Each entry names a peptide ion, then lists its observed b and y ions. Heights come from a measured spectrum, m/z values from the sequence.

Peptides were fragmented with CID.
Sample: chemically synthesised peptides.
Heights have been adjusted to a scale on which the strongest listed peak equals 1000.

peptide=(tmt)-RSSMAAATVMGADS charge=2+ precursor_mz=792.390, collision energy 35
```text
Masse 452.747, Int. 40 b7(2+)
Masse 480.176, Int. 30 y5
Masse 503.271, Int. 140 b8(2+)
Masse 552.805, Int. 170 b9(2+)
Masse 560.335, Int. 10 b3
Masse 579.244, Int. 10 y6
Masse 618.326, Int. 140 b10(2+)
Masse 646.836, Int. 230 b11(2+)
Masse 682.355, Int. 150 b12(2+)
Masse 691.376, Int. 220 b4
Masse 739.868, Int. 1000 b13(2+)
Masse 762.413, Int. 50 b5
Masse 833.450, Int. 50 b6
Masse 904.487, Int. 70 b7
Masse 1005.535, Int. 70 b8
Masse 1104.603, Int. 120 b9
Masse 1235.644, Int. 40 b10
Masse 1292.665, Int. 10 b11
```

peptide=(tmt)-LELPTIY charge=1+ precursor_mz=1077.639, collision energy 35
```text
Masse 472.297, Int. 260 b2
Masse 585.381, Int. 120 b3
Masse 606.350, Int. 40 y5
Masse 682.434, Int. 230 b4
Masse 783.481, Int. 1000 b5
Masse 896.565, Int. 920 b6
```

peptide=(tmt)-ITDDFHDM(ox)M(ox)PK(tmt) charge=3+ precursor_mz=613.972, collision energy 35
```text
Masse 376.276, Int. 29 y1
Masse 473.328, Int. 294 y2
Masse 479.745, Int. 88 b6(2+)
Masse 510.246, Int. 59 y6(2+)
Masse 537.259, Int. 294 b7(2+)
Masse 559.329, Int. 88 b3
Masse 583.780, Int. 1000 y7(2+)
Masse 620.364, Int. 29 y3
Masse 641.294, Int. 88 y8(2+)
Masse 674.356, Int. 735 b4
Masse 684.294, Int. 177 b9(2+)
Masse 749.331, Int. 59 y10(2+)
Masse 767.399, Int. 59 y4
Masse 821.424, Int. 88 b5
Masse 882.426, Int. 59 y5
Masse 958.483, Int. 59 b6
```